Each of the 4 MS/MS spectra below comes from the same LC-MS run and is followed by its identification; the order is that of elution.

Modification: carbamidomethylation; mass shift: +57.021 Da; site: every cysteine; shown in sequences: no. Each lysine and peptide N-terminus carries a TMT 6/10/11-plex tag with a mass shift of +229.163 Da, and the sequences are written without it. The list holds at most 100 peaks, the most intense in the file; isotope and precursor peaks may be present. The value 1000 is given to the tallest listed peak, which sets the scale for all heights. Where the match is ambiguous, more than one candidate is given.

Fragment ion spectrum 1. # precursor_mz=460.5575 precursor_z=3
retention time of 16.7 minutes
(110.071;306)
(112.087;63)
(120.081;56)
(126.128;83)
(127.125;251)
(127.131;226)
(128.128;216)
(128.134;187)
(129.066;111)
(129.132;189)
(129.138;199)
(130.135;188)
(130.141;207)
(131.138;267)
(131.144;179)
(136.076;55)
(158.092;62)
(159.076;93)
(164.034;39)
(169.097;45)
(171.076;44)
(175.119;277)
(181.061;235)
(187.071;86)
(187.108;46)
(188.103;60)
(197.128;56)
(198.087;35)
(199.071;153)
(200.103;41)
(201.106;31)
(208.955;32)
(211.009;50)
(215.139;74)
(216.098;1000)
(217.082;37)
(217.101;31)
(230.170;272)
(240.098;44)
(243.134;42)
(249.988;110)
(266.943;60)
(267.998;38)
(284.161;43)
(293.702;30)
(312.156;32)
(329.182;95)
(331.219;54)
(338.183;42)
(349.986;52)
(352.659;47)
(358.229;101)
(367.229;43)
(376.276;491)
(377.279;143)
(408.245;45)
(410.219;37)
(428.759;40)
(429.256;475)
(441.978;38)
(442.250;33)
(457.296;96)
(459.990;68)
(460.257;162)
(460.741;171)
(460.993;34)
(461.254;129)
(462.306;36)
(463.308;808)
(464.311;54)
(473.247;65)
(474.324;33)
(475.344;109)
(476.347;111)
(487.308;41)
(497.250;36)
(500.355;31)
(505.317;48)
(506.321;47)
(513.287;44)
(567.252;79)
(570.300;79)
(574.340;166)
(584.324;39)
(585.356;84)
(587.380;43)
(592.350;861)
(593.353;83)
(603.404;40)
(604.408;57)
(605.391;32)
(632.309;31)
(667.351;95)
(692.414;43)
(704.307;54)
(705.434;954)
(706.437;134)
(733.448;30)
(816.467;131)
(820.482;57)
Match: EM(ox)AVHNYDR
Certainty: 0.90
Monoisotopic mass: 1378.6502 Da
Mass error: +0.3 ppm
Order not shown by the fragments: E1-V4, N6-D8
Ions assigned: 110.071 Imm-H, 112.087 Imm-R-NH3, 126.128 reporter, 127.125 reporter, 127.131 reporter, 128.128 reporter, 128.134 reporter, 129.132 reporter, 129.138 reporter, 130.135 reporter, 130.141 reporter, 131.138 reporter, 131.144 reporter, 136.076 Imm-Y, 158.092 y1-NH3, 175.119 y1, 230.170 intact tag, 331.219 a1, 352.659 y5^2, 442.250 b2-CH4SO, 513.287 b3-CH4SO, 567.252 y4, 704.307 y5

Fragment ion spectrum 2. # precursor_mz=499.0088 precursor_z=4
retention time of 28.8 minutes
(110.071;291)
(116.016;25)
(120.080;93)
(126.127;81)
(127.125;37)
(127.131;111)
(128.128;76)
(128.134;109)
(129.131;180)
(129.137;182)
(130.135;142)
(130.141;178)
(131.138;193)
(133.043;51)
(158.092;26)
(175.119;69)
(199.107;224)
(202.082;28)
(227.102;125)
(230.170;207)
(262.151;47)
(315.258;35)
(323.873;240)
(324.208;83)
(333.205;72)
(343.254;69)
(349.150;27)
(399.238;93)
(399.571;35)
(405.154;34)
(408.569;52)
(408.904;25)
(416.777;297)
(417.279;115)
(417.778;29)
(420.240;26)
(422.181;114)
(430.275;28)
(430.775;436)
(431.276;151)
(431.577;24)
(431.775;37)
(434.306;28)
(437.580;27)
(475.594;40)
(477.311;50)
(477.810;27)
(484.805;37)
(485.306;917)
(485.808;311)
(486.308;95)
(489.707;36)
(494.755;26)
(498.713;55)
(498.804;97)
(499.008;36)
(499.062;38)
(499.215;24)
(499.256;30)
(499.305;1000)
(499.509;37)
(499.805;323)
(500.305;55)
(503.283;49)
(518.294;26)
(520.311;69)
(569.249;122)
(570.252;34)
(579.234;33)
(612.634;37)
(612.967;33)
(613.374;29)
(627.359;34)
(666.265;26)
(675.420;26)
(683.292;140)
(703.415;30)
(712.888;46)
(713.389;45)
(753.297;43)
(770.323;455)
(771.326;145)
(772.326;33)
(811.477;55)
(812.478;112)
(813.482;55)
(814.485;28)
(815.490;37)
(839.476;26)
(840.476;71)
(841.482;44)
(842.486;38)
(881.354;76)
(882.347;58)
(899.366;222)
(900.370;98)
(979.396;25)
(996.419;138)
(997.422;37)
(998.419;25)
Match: ICKHPESNFCSR
Certainty: 0.99
Monoisotopic mass: 1992.0075 Da
Mass error: -0.7 ppm
Order not shown by the fragments: none
Ions assigned: 110.071 Imm-H, 120.080 Imm-F, 126.127 reporter, 127.125 reporter, 127.131 reporter, 128.128 reporter, 128.134 reporter, 129.131 reporter, 129.137 reporter, 130.135 reporter, 130.141 reporter, 131.138 reporter, 133.043 Imm-C(cam), 158.092 y1-NH3, 175.119 y1, 199.107 internal PE-CO, 202.082 internal SN, 227.102 internal PE, 230.170 intact tag, 262.151 y2, 315.258 a1, 333.205 b4^3, 343.254 b1, 349.150 internal SNF, 405.154 y3-NH3, 408.569 b6^3, 408.904 b6^3 13C, 422.181 y3, 430.775 b3^2, 431.276 b3^2 13C, 431.775 b3^2 13C2, 437.580 b7^3, 475.594 b8^3, 489.707 y8-H2O^2, 494.755 precursor-NH3^4, 499.008 precursor^4, 499.256 precursor^4 13C, 499.509 precursor^4 13C2, 503.283 b2, 518.294 internal CK, 569.249 y4, 570.252 y4 13C, 666.265 y5-NH3, 683.292 y5, 712.888 b8^2, 713.389 b8^2 13C, 753.297 y6-NH3, 770.323 y6, 771.326 y6 13C, 772.326 y6 13C2, 881.354 y7-H2O, 882.347 y7-NH3, 899.366 y7, 900.370 y7 13C, 979.396 y8-NH3, 996.419 y8, 997.422 y8 13C, 998.419 y8 13C2

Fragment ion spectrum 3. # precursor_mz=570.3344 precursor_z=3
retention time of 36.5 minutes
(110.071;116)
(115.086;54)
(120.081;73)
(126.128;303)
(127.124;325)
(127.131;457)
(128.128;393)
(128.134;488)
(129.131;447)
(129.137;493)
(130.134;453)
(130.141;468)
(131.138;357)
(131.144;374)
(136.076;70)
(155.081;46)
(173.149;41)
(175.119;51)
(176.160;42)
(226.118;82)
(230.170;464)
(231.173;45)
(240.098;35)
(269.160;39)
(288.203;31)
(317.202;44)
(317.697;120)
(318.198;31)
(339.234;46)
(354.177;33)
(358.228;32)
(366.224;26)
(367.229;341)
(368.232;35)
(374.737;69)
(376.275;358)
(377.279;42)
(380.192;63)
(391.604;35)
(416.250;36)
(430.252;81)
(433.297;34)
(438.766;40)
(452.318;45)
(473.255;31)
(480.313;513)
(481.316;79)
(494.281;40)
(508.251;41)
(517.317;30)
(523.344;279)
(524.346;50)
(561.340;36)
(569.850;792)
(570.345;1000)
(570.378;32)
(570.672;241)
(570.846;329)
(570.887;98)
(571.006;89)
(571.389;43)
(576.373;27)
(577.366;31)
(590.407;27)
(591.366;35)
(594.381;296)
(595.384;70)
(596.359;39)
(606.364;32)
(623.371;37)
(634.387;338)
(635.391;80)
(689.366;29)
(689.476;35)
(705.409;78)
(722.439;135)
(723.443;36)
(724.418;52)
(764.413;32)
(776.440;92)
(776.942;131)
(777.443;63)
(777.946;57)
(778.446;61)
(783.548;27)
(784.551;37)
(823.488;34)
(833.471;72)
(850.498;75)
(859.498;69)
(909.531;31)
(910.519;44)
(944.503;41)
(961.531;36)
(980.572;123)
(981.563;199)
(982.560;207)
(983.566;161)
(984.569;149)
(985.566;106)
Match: HLPGPQQQAFK
Certainty: 0.99
Monoisotopic mass: 1707.9826 Da
Mass error: -0.7 ppm
Order not shown by the fragments: none
Ions assigned: 110.071 Imm-H, 120.081 Imm-F, 126.128 reporter, 127.124 reporter, 127.131 reporter, 128.128 reporter, 128.134 reporter, 129.131 reporter, 129.137 reporter, 130.134 reporter, 130.141 reporter, 131.138 reporter, 131.144 reporter, 155.081 internal PG, 226.118 internal PQ, 230.170 intact tag, 231.173 intact tag 13C, 317.697 b4^2, 318.198 b4^2 13C, 339.234 a1, 354.177 internal PQQ, 366.224 b5^2, 367.229 b1, 368.232 b1 13C, 376.275 y1, 377.279 y1 13C, 380.192 internal PGPQ, 430.252 b6^2, 452.318 a2, 480.313 b2, 481.316 b2 13C, 494.281 b7^2, 508.251 internal PGPQQ, 523.344 y2, 524.346 y2 13C, 576.373 y3-H2O, 577.366 b3, 594.381 y3, 595.384 y3 13C, 634.387 b4, 635.391 b4 13C, 705.409 y4-NH3, 722.439 y4, 723.443 y4 13C, 833.471 y5-NH3, 850.498 y5, 859.498 b6, 961.531 y6-NH3

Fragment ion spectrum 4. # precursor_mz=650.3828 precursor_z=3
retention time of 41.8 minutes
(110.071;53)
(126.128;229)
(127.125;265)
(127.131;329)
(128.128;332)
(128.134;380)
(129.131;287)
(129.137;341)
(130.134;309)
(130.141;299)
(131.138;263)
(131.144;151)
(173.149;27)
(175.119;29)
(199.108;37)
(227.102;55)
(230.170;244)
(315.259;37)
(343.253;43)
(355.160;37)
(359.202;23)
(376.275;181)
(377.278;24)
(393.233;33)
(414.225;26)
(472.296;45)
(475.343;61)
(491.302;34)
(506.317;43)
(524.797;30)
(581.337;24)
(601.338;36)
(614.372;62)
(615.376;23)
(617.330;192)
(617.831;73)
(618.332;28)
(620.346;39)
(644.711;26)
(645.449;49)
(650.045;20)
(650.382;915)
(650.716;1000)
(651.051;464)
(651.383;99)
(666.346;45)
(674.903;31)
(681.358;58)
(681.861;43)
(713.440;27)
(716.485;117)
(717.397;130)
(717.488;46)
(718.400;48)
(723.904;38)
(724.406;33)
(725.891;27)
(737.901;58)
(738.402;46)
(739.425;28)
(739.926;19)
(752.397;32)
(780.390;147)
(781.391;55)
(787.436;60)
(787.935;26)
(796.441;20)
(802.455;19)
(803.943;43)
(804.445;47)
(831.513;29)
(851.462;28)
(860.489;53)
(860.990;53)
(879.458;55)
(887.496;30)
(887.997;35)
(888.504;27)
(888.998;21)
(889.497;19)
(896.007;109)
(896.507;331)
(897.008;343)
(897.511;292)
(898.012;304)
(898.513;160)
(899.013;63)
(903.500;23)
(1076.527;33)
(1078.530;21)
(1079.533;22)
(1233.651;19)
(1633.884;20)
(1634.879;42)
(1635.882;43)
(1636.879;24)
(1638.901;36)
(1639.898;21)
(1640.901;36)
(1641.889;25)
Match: LEECKDAGLVK
Certainty: 0.99
Monoisotopic mass: 1948.1272 Da
Mass error: -0.3 ppm
Order not shown by the fragments: C4-K5
Ions assigned: 126.128 reporter, 127.125 reporter, 127.131 reporter, 128.128 reporter, 128.134 reporter, 129.131 reporter, 129.137 reporter, 130.134 reporter, 130.141 reporter, 131.138 reporter, 131.144 reporter, 230.170 intact tag, 315.259 a1, 343.253 b1, 376.275 y1, 377.278 y1 13C, 472.296 b2, 475.343 y2, 601.338 b3, 617.330 b6^2, 617.831 b6^2 13C, 618.332 b6^2 13C2, 644.711 precursor-NH3^3, 645.449 y4, 650.382 precursor^3, 650.716 precursor^3 13C, 651.051 precursor^3 13C2, 651.383 precursor^3 13C3, 674.903 y8^2, 681.358 b8^2, 681.861 b8^2 13C, 716.485 y5, 717.488 y5 13C, 737.901 b9^2, 738.402 b9^2 13C, 739.425 y9^2, 739.926 y9^2 13C, 787.436 b10^2, 787.935 b10^2 13C, 803.943 y10^2, 804.445 y10^2 13C, 831.513 y6, 1233.651 b6
Probable co-eluting peptide: YLCNVPEQPEDK/3 at m/z 650.67, with 491.302 y2, 506.317 b2, 620.346 y3, 666.346 b3, 717.397 y4, 780.390 b4, 879.458 b5

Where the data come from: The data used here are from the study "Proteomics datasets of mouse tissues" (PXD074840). Species sampled: Mus musculus. Conditions of this sample: strain: C57BL/6N; sex: male and female mixed in TMT set. The protease used was trypsin. The spectra come from Orbitrap Exploris 240, and fragmentation was by HCD.